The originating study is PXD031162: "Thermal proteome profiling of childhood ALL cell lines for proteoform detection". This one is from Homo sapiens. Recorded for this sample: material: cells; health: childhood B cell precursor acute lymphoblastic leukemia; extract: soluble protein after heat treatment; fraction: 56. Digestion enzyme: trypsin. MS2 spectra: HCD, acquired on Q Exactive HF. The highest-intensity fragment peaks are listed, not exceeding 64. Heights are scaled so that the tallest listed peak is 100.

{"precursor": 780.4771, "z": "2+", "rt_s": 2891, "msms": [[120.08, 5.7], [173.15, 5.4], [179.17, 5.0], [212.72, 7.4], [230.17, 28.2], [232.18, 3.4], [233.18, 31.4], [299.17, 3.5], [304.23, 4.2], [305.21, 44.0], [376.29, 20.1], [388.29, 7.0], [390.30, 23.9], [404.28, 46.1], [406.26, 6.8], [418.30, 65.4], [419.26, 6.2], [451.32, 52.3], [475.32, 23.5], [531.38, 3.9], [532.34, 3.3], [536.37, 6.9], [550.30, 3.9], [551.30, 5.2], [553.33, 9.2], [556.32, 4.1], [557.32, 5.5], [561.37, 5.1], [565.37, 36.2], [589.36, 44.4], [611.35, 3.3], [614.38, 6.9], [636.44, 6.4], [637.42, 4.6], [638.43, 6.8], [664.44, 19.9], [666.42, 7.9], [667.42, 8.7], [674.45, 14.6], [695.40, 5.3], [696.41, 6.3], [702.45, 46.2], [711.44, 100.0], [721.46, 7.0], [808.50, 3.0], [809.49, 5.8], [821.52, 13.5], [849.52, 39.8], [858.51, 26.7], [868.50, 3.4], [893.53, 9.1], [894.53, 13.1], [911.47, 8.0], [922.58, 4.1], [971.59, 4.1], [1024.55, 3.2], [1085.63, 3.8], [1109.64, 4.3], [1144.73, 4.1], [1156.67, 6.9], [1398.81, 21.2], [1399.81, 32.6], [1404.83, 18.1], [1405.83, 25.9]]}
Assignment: [TMTpro]-VANLFPYK[TMTpro]
Probability correct: 65%
Could also be: [TMTpro]-VANIFPYK[TMTpro] (confidence 30%)
Leucine and isoleucine cannot be told apart here.
Measured neutral mass: 1558.940 Da
Peak annotations under the best match: 451.32 = y1 +K[TMTpro] | 614.38 = y2 +Y | 711.44 = y3 +P | 858.51 = y4 +F | 971.59 = y5 +L | 1085.63 = y6 +N | 1156.67 = y7 +A | 404.28 = b1 +[TMTpro]-V | 475.32 = b2 +A | 589.36 = b3 +N | 702.45 = b4 +L | 849.52 = b5 +F | 1109.64 = b7 +PY | 376.29 = a1 | 561.37 = a3 | 674.45 = a4 | 821.52 = a5 | 299.17 = ANL internal | 120.08 = immonium F | 305.21 = cleaved tag